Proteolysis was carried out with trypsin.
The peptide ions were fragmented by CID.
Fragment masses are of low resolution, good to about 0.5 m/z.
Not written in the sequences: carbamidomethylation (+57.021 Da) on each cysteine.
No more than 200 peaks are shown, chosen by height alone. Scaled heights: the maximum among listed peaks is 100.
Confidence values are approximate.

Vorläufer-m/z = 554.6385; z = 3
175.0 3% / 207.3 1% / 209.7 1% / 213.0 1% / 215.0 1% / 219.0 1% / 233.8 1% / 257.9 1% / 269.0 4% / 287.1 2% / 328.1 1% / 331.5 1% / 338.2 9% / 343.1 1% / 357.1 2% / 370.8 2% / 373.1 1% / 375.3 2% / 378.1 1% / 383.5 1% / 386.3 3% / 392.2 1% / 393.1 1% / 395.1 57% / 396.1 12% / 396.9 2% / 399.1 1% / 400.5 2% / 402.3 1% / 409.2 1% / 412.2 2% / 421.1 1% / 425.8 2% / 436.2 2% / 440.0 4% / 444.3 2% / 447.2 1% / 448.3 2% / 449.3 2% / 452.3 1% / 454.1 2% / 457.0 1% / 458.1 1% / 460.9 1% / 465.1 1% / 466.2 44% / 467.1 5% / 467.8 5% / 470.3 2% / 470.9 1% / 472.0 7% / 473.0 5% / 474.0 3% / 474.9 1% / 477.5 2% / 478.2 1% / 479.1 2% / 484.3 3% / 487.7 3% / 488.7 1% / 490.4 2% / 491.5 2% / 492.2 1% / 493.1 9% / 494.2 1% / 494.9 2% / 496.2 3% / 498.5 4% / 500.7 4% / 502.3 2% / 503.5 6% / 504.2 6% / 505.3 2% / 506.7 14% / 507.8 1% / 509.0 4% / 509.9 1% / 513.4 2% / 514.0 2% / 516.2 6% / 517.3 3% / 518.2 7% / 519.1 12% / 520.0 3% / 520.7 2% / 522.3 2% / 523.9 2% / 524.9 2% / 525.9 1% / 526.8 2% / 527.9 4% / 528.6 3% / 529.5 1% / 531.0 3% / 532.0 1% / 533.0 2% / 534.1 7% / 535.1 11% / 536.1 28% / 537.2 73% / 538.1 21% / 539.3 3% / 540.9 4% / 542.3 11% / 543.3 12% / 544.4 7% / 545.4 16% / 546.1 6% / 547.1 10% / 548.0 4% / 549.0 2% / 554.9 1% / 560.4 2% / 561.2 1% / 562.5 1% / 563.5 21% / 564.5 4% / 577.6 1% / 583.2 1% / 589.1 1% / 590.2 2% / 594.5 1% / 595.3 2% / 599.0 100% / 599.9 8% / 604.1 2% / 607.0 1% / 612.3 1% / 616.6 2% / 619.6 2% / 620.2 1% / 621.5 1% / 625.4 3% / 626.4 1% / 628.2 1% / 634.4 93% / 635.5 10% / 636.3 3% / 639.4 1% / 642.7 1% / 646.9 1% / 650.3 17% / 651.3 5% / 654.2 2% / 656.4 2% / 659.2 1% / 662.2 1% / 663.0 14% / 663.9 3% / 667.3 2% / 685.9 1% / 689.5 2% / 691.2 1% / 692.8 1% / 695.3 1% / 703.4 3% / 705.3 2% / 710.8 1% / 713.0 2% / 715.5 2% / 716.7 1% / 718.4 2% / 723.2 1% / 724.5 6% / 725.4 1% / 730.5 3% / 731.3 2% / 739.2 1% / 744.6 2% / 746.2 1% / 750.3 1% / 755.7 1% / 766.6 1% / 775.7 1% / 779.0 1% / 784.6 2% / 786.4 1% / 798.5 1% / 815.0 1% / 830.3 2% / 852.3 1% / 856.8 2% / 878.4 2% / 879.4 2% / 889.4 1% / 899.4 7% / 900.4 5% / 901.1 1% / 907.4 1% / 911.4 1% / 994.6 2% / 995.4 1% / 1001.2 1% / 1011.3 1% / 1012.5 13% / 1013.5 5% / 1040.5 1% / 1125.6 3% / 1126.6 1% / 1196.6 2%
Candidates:
- LTAAWLQDLLAAGYR [very strong, 99%]
Elemental formula: C77H120N20O21; Precursor error: -0.0 ppm; Share of listed intensity explained: 55%; Backbone bonds with an ion: 10 of 14; Precursor neutral mass: 1660.894 Da
Explained peaks: 599.0 [b(11)++], 634.4 [b(12)++], 537.2 [y(5)+], 395.1 [y(3)+], 466.2 [y(4)+], 538.1 [y(5)+ 13C], 563.5 [b(10)++], 650.3 [y(6)+], 506.7 [b(9)++], 663.0 [b(13)++], 1012.5 [b(9)+], 543.3 [b(5)+], 396.1 [y(3)+ 13C], 338.2 [y(2)+], 899.4 [b(8)+], 724.5 [y(13)++], 1013.5 [b(9)+ 13C], 467.1 [y(4)+ 13C], 900.4 [b(8)+ 13C], 651.3 [y(6)+ 13C], 175.0 [y(1)+], 1125.6 [b(10)+], 1196.6 [b(11)+], 878.4 [y(8)+], 1126.6 [b(10)+ 13C]